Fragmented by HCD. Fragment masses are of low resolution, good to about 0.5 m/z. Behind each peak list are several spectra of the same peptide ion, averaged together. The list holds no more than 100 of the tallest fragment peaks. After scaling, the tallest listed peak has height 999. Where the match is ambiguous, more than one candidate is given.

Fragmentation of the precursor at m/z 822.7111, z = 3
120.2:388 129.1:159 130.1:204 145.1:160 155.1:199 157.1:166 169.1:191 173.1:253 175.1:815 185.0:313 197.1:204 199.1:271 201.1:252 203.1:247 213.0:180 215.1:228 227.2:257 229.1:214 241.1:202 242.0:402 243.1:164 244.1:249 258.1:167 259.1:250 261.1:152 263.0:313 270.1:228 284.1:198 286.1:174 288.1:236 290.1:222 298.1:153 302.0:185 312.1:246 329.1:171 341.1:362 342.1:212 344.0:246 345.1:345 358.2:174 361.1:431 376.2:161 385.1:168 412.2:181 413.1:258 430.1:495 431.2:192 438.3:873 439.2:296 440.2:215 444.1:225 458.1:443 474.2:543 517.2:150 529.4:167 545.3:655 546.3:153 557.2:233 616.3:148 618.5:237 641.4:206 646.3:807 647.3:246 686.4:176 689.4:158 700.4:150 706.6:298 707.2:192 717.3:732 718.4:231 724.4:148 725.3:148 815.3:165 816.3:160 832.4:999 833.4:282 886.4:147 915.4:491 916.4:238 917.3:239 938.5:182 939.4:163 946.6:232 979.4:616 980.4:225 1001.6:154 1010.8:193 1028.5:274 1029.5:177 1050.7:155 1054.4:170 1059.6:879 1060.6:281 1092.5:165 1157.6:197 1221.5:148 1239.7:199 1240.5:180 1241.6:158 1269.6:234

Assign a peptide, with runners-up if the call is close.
{"ATDGIVEEATEEELM(+15.99)DATALADR": "99%"}

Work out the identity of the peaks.
155.1: b2-H2O, 157.1: y1-H2O, 173.1: b2, 175.1: y1, 270.1: b3-H2O, 288.1: b3, 290.1: y2, 345.1: b4, 361.1: y3, 430.1: a5, 458.1: b5, 474.2: y4, 545.3: y5, 546.3: y5 isotope, 557.2: b6, 646.3: y6, 647.3: y6 isotope, 686.4: b7, 700.4: y7-NH3, 717.3: y7, 718.4: y7 isotope, 815.3: b8, 832.4: y8, 833.4: y8 isotope, 886.4: b9, 979.4: y9, 980.4: y9 isotope, 1092.5: y10, 1221.5: y11

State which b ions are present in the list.
b2, b3, b4, b5, b6, b7, b8 and b9.

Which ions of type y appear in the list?
y1, y2, y3, y4, y5, y6, y7, y8, y9, y10 and y11.

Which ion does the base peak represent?
At m/z 832.4: y8, corresponding to the last 8 residues (DATALADR), charge 1+.